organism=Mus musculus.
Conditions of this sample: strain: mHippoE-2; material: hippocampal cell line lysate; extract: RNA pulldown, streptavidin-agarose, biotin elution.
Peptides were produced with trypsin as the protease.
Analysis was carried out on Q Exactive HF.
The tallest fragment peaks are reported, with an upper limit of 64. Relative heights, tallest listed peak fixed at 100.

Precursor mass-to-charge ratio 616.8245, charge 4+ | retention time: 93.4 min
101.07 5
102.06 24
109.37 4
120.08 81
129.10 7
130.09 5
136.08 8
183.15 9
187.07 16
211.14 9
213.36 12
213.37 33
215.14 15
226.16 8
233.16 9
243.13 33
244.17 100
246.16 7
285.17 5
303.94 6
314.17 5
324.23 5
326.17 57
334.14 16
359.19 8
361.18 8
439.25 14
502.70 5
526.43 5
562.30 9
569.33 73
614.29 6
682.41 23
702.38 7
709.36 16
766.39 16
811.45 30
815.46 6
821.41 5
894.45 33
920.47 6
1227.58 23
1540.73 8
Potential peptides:
* IREYFGQFGEIEAIELPIDPK	99%
Modified residues: none
Formula: C115H174N26O34
Monoisotopic mass: 2463.2686 Da
Precursor error: +0.1 ppm
Intensity explained: 86%
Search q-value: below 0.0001
Organism: Mus musculus
Assigned peaks: 244.17 y2; 120.08 imm. F; 569.33 y5; 326.17 PID internal; 894.45 b7; 243.13 EI internal; 811.45 y7; 102.06 imm. E; 1227.58 b10; 682.41 y6; 334.14 FGE internal; 709.36 b5; 766.39 b6; 187.07 GE internal; 215.14 EI-CO internal; 439.25 LPID internal; 183.15 LP-CO internal; 211.14 LP internal; 562.30 b4; 226.16 y2-H2O; 359.19 y3; 1540.73 b13; 136.08 imm. Y; 129.10 y1-H2O; 614.29 b10 2+; 314.17 IEA internal; 285.17 y5 2+; 324.23 LPI internal; 101.07 imm. Q; 130.09 y1-NH3